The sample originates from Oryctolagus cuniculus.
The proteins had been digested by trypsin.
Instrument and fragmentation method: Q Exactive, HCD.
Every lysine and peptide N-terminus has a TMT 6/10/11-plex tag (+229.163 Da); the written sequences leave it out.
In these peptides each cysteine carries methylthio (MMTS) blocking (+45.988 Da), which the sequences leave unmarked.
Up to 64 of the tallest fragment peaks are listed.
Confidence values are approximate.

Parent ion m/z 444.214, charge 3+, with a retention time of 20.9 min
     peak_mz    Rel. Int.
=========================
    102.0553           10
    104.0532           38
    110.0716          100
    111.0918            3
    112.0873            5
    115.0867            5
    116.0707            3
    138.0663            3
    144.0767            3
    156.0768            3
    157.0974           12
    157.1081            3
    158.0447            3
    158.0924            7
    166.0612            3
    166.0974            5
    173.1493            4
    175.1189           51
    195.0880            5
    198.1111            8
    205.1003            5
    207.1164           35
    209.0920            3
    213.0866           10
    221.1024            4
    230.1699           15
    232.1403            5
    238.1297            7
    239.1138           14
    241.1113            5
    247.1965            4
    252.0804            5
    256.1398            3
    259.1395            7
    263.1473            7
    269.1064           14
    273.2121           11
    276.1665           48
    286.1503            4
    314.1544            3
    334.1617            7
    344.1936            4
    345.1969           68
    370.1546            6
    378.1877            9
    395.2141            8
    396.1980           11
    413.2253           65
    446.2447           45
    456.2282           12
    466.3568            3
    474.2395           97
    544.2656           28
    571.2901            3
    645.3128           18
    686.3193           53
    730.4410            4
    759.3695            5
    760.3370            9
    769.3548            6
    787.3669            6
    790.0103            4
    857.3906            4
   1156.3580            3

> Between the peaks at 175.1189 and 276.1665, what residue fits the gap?
The spacing of 101.0476 matches threonine (T), whose residue mass is 101.0477.

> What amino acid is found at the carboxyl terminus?
Arginine [R].

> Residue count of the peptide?
A total of 9 residues.

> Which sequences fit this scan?
DEPDTMHTR
How sure: 99%
Alternatives: none

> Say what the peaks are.
110.07 (Imm-H), 474.24 (b2), 345.20 (b1), 413.23 (y3), 686.32 (b4), 175.12 (y1), 276.17 (y2), 446.24 (a2), 104.05 (Imm-M), 207.12 (y3(2+)), 544.27 (y4), 645.31 (y5), 230.17 (whole tag), 269.11 (internal-MH), 239.11 (internal-HT), 456.23 (b2-H2O), 396.20 (y3-NH3), 213.09 (internal-PD), 102.06 (Imm-E), 760.34 (y6), 395.21 (y3-H2O), 198.11 (y3-H2O(2+)), 259.14 (y2-NH3), 158.09 (y1-NH3), 787.37 (b5), 370.15 (internal-TMH), 769.35 (b5-H2O), 759.37 (a5), 241.11 (internal-MH-CO), 112.09 (Imm-R-NH3), 221.10 (internal-HT-H2O), 857.39 (y7), 314.15 (y5-H2O(2+)), 157.11 (y1-H2O), 571.29 (b3)